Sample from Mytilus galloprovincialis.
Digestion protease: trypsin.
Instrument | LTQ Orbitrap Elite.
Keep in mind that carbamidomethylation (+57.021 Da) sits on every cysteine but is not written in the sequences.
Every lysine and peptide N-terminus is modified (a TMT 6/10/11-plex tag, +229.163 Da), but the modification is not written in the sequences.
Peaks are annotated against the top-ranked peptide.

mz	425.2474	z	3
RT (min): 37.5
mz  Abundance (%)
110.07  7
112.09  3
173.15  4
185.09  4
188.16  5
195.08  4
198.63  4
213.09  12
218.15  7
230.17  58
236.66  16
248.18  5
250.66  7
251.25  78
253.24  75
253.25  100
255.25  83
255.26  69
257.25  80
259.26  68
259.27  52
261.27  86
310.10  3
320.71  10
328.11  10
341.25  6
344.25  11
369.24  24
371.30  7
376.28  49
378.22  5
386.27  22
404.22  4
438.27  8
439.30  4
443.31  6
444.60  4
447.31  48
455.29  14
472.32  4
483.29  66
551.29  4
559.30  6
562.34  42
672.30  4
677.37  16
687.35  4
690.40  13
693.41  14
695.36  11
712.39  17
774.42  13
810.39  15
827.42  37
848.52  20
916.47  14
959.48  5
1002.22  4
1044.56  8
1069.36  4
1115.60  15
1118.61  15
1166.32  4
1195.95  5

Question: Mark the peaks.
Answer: [(112.09, "imm. R-NH3"), (230.17, "cleaved tag"), (250.66, "b2^2"), (328.11, "PDD internal"), (376.28, "y1"), (386.27, "b1"), (447.31, "y2"), (472.32, "a2"), (483.29, "b2-NH3"), (562.34, "y3"), (677.37, "y4"), (695.36, "b4-NH3"), (712.39, "b4"), (774.42, "y5"), (810.39, "b5-NH3"), (827.42, "b5")]

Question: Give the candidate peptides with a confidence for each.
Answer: RNPDDAK
Match confidence: near certain